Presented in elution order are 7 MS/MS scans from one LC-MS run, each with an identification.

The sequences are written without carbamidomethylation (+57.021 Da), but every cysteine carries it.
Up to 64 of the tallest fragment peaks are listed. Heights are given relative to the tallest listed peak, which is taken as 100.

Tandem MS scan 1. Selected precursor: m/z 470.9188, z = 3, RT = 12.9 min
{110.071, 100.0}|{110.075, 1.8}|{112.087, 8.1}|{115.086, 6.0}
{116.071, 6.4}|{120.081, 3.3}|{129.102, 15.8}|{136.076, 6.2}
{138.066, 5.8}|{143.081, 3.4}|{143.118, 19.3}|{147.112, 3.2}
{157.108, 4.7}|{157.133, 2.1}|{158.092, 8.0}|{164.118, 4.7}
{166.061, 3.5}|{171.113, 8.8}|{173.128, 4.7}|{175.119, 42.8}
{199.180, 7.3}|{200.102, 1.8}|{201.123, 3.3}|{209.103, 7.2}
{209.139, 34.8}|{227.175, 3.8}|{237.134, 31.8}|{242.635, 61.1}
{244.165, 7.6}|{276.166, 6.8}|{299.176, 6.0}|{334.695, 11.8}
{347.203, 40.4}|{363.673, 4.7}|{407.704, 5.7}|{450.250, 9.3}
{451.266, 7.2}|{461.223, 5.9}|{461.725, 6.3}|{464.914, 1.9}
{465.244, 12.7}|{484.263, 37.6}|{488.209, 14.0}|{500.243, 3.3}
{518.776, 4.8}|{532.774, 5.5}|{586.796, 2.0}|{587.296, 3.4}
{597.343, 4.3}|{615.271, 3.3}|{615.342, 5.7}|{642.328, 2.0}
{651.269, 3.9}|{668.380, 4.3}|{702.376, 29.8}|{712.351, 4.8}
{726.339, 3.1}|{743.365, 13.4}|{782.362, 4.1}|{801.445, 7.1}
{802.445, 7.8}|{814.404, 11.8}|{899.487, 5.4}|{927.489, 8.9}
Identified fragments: y1 +R = 175.12; y2 +T = 276.17; y3 +A = 347.20; y4 +H = 484.26; y4^2 = 242.64; y5 +L = 597.34; y5^2 = 299.18; y6 +A = 668.38; y6^2 = 334.70; b6 = 743.37; b7 +A = 814.40; b7^2 = 407.70; b8 +L = 927.49; b9^2 +H = 532.77; y1-H2O = 157.11; y1-NH3 = 158.09; b6-NH3 = 726.34; b6-NH3^2 = 363.67; a8 = 899.49; precursor-H2O^3 = 464.91; precursor-NH3^3 = 465.24; internal-HA = 209.10; internal-DRVE = 500.24; imm H = 110.07; imm R-NH3 = 112.09
Best hit: KDRVEDALHATR, almost certain
Matched intensity: 58%; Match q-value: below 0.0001; Measured neutral mass: 1409.735 Da; Order not fixed by the main ion series: K1-D6

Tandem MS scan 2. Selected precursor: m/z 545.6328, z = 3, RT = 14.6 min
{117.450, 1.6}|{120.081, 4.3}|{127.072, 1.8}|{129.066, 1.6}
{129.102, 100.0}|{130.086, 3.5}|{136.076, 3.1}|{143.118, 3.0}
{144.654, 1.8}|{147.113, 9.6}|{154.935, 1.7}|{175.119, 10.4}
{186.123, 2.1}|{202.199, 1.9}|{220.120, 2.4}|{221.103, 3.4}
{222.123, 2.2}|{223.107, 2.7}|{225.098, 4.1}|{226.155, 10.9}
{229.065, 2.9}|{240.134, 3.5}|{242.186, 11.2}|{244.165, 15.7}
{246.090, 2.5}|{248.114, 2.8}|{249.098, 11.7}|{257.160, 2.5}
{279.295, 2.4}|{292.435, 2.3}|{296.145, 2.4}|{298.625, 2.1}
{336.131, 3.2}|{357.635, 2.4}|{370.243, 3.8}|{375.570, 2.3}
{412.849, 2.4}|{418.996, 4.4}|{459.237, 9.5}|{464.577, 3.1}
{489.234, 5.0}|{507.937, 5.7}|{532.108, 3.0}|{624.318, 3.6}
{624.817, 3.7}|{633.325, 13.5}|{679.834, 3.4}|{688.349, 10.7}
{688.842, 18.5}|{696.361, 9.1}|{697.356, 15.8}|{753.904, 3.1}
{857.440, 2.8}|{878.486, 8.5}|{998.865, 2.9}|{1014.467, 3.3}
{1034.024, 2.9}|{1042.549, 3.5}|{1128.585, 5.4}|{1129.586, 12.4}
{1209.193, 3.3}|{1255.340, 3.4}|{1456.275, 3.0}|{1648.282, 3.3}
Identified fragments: y1 +K = 147.11; y2 +P = 244.17; y7 = 878.49; y9 +SY = 1128.59; y10^2 +H = 633.33; y11^2 +Q = 697.36; y12^3 +K = 507.94; b2 +LK = 242.19; b3 +Q = 370.24; b11^2 = 696.36; y1-H2O = 129.10; y1-NH3 = 130.09; y2-H2O = 226.16; y10-H2O^2 = 624.32; y10-NH3^2 = 624.82; y11-H2O^2 = 688.35; y11-NH3^2 = 688.84; imm F = 120.08; imm Y = 136.08
Best hit: LKQHSYFARPYPK, almost certain
Matched intensity: 62%; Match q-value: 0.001; Measured neutral mass: 1633.877 Da; Order not fixed by the main ion series: S5-Y6, F7-Y11

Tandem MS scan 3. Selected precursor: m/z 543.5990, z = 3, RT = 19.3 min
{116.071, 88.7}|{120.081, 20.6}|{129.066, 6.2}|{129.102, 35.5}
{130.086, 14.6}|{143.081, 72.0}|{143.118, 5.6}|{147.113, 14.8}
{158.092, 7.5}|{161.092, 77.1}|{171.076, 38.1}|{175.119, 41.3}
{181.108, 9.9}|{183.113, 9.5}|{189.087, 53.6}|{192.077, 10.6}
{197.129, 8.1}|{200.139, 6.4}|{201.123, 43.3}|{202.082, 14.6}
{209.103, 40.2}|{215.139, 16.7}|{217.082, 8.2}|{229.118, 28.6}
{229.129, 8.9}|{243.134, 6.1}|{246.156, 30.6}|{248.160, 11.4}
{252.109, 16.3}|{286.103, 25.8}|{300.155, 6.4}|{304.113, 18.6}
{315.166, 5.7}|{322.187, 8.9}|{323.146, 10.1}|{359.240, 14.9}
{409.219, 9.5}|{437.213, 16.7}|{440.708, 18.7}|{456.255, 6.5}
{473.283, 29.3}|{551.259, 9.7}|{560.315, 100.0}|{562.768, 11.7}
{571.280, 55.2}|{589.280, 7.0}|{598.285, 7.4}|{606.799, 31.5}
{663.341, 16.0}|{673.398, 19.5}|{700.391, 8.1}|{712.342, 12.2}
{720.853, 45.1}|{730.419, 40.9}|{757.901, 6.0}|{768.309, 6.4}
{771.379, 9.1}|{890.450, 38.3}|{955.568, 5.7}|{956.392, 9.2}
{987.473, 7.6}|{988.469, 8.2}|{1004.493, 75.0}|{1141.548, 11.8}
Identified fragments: y1 +R = 175.12; y2 +A = 246.16; y3 +I = 359.24; y4 +N = 473.28; y5 +S = 560.32; y6 +L = 673.40; y7 +G = 730.42; y8 +C = 890.45; y9 +N = 1004.49; y10 +H = 1141.55; y10^2 = 571.28; y11^2 +A = 606.80; y12^2 +I = 663.34; y13^2 +D = 720.85; y14^2 +T = 771.38; b2 +ST = 189.09; b3 +D = 304.11; b9 = 956.39; y1-NH3 = 158.09; y2-NH3 = 229.13; y4-NH3 = 456.26; y8-NH3^2 = 437.21; y9-NH3 = 987.47; y10-NH3^2 = 562.77; y11-NH3^2 = 598.29; y13-NH3^2 = 712.34; b2-H2O = 171.08; b3-H2O = 286.10; a2 = 161.09; internal-AH-CO = 181.11; internal-LS-H2O = 183.11; internal-LS = 201.12; internal-SN = 202.08; internal-AH = 209.10; internal-TD = 217.08; internal-DI = 229.12; internal-HN = 252.11; internal-DIA = 300.16; internal-LSN = 315.17; internal-IAH = 322.19; internal-AHN = 323.15; y9-NH3 isotope = 988.47
Best hit: STDIAHNCGLSNIAR, almost certain
Matched intensity: 73%; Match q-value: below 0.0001; Measured neutral mass: 1627.775 Da; Order not fixed by the main ion series: none

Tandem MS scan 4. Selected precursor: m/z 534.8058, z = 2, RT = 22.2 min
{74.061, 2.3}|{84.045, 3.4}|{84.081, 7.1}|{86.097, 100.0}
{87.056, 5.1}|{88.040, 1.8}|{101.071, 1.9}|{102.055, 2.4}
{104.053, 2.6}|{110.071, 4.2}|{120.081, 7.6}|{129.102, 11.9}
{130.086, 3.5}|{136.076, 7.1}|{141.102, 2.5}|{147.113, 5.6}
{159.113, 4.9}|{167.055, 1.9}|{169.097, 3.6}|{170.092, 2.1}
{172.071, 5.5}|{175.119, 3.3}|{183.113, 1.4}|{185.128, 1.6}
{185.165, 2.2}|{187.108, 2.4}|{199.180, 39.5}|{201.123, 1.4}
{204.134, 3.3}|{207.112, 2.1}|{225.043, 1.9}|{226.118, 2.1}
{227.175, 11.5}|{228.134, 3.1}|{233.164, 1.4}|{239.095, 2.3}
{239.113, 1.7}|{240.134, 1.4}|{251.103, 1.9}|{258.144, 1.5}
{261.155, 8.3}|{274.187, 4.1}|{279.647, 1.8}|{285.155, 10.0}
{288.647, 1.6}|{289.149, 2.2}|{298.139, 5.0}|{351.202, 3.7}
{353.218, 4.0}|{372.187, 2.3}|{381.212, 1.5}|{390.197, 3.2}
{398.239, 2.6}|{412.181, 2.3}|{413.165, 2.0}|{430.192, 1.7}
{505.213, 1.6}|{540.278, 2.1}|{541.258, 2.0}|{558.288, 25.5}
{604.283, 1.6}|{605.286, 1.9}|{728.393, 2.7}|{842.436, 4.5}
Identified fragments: y1 +K = 147.11; y2 +N = 261.16; y3 +E = 390.20; y5 +PA = 558.29; y5^2 = 279.65; y7 +GL = 728.39; y8 +N = 842.44; b2 +LL = 227.18; b4 +NG = 398.24; y1-H2O = 129.10; y1-NH3 = 130.09; y3-H2O = 372.19; y5-H2O = 540.28; y5-NH3 = 541.26; b4-NH3 = 381.21; a2 = 199.18; internal-PA-CO = 141.10; internal-PA = 169.10; internal-NG = 172.07; internal-LN = 228.13; internal-LNG = 285.16; internal-PAE = 298.14; internal-PAEN = 412.18; imm E-H2O = 84.05; imm K-NH3 = 84.08; imm L/I = 86.10; imm N = 87.06; imm E = 102.06
Best hit: LLNGLPAENK, almost certain
Matched intensity: 75%; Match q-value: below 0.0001; Measured neutral mass: 1067.597 Da; Order not fixed by the main ion series: P6-A7

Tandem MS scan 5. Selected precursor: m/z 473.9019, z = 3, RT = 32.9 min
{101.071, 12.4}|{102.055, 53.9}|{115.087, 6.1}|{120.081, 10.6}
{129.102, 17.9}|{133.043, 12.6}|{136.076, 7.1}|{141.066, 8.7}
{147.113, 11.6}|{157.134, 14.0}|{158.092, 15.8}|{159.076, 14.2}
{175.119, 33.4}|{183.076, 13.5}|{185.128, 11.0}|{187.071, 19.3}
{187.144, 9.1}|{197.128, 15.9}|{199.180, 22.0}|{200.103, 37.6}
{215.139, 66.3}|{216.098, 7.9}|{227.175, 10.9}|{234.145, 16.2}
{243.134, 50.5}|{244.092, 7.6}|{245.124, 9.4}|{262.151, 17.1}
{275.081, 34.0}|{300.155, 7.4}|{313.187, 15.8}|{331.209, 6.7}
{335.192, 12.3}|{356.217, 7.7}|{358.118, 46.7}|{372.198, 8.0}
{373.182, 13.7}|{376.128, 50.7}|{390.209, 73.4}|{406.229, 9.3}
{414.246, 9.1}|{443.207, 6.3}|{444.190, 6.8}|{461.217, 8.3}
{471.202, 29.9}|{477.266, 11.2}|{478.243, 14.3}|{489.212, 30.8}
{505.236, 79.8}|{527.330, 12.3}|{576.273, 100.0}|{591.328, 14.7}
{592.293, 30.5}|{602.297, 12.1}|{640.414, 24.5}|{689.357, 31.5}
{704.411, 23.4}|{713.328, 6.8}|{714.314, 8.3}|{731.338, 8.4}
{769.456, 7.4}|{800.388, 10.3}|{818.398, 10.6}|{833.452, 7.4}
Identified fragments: y1 +R = 175.12; y2 +S = 262.15; y3 +Q = 390.21; y4 +D = 505.24; y5 +A = 576.27; y6 +L = 689.36; y7 +E = 818.40; b2 +CN = 275.08; b3 +T = 376.13; b4 +L = 489.21; b5 +I = 602.30; b6 +E = 731.34; y1-NH3 = 158.09; y2-NH3 = 245.12; y3-H2O = 372.20; y3-NH3 = 373.18; y7-H2O = 800.39; b3-H2O = 358.12; b4-H2O = 471.20; b6-H2O = 713.33; b6-NH3 = 714.31; a1 = 133.04; a4 = 461.22; internal-LA-CO = 157.13; internal-AD-CO = 159.08; internal-LA = 185.13; internal-AD = 187.07; internal-TL-CO = 187.14; internal-TL-H2O = 197.13; internal-LI-CO = 199.18; internal-TL = 215.14; internal-NT = 216.10; internal-LI = 227.18; internal-IE = 243.13; internal-DQ = 244.09; internal-LAD = 300.16; internal-LIE = 356.22; imm Q = 101.07; imm E = 102.06
Best hit: CNTLIELADQSR, almost certain
Matched intensity: 74%; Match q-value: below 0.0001; Measured neutral mass: 1418.684 Da; Order not fixed by the main ion series: C1-N2
Probably mixed in: AQILADTLDAATSK, 3+, precursor 473.26. Ions: y1 = 147.11; b2 = 200.10; y2 = 234.15; b3 = 313.19; y3 = 335.19; y4 = 406.23; y5 = 477.27; y6 = 592.29

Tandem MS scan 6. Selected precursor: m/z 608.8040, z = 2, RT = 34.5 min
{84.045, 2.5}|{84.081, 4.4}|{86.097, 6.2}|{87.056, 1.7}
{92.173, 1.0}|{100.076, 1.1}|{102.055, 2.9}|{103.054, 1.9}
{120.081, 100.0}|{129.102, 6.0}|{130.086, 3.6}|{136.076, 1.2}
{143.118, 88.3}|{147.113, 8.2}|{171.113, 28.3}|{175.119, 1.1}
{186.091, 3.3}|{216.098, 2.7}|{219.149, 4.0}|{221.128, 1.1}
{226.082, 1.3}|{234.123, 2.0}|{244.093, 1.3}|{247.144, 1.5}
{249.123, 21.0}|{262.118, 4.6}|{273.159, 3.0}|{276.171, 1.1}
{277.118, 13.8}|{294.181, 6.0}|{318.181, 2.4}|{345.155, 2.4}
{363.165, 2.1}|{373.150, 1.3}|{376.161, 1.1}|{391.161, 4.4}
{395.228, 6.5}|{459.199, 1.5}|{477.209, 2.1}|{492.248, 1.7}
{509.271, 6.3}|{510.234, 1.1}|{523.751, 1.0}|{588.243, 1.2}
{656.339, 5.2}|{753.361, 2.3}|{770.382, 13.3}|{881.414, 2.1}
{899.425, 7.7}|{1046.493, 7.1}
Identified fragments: y1 +K = 147.11; y2 +F = 294.18; y3 +T = 395.23; y4 +N = 509.27; y5 +F = 656.34; y6 +N = 770.38; y7 +E = 899.43; y8 +F = 1046.49; y8^2 = 523.75; b2 +AV = 171.11; b3 +F = 318.18; y1-H2O = 129.10; y1-NH3 = 130.09; y2-H2O = 276.17; y4-NH3 = 492.25; y6-NH3 = 753.36; y7-H2O = 881.41; a2 = 143.12; internal-NT = 216.10; internal-VF-CO = 219.15; internal-TF-CO = 221.13; internal-EN-H2O = 226.08; internal-NF-CO = 234.12; internal-EN = 244.09; internal-VF = 247.14; internal-TF = 249.12; internal-NF = 262.12; internal-FE = 277.12; internal-FNT-H2O = 345.16; internal-FNT = 363.17; internal-FEN-H2O = 373.15; internal-NFN = 376.16; internal-FEN = 391.16; internal-NFNT = 477.21; internal-FNTF = 510.23; imm E-H2O = 84.05; imm K-NH3 = 84.08; imm N = 87.06; imm E = 102.06; imm F = 120.08
Best hit: AVFENFNTFK, almost certain
Matched intensity: 95%; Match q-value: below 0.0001; Measured neutral mass: 1215.593 Da; Order not fixed by the main ion series: A1-V2

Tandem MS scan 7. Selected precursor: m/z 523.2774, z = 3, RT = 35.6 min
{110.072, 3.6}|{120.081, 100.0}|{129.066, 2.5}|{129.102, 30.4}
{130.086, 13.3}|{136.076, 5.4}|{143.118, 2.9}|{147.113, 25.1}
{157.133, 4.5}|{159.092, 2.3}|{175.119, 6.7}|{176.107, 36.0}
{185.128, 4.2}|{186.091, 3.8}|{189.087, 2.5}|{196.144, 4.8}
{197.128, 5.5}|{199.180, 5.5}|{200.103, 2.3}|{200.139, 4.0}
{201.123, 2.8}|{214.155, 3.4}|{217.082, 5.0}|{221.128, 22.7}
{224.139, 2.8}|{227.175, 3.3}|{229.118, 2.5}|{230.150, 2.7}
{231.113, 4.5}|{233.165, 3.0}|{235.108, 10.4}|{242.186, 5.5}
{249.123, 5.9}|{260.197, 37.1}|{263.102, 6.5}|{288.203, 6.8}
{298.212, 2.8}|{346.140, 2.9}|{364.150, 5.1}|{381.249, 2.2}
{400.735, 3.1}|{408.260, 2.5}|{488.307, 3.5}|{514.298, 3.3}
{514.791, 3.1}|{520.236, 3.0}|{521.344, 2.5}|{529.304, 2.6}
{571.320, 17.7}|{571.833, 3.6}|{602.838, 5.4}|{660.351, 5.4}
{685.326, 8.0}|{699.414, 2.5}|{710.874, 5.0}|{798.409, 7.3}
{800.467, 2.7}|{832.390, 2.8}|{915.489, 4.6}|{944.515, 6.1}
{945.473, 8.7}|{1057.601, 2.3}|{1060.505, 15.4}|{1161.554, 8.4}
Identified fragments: y1 +K = 147.11; y2 +L = 260.20; y4 +ID = 488.31; y8 = 944.52; y9 +L = 1057.60; y9^2 = 529.30; y10^2 +F = 602.84; y11^2 +D = 660.35; y12^2 +T = 710.87; b2 +FT = 249.12; b3 +D = 364.15; y1-H2O = 129.10; y1-NH3 = 130.09; y2-H2O = 242.19; b2-H2O = 231.11; b3-H2O = 346.14; a2 = 221.13; internal-LA-CO = 157.13; internal-LA = 185.13; internal-TD-CO = 189.09; internal-DI-CO = 201.12; internal-TD = 217.08; internal-DI = 229.12; internal-DF-CO = 235.11; internal-DF = 263.10; imm F = 120.08
Best hit: FTDFLANRDIDLK, almost certain
Matched intensity: 60%; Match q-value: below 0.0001; Measured neutral mass: 1566.810 Da; Order not fixed by the main ion series: A6-D9, I10-D11
Probably mixed in: QLAILLDTKGPEIR, 3+, precursor 522.98. Ions: y1 = 175.12; y2 = 288.20; y4 = 514.30; y5 = 571.32; y6 = 699.41; y7 = 800.47; y8 = 915.49

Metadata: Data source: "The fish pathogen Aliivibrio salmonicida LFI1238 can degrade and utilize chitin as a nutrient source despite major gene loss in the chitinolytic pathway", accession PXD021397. Species sampled: Aliivibrio salmonicida LFI1238. The digest was prepared with trypsin. Spectra were acquired by HCD fragmentation; the instrument was Q Exactive.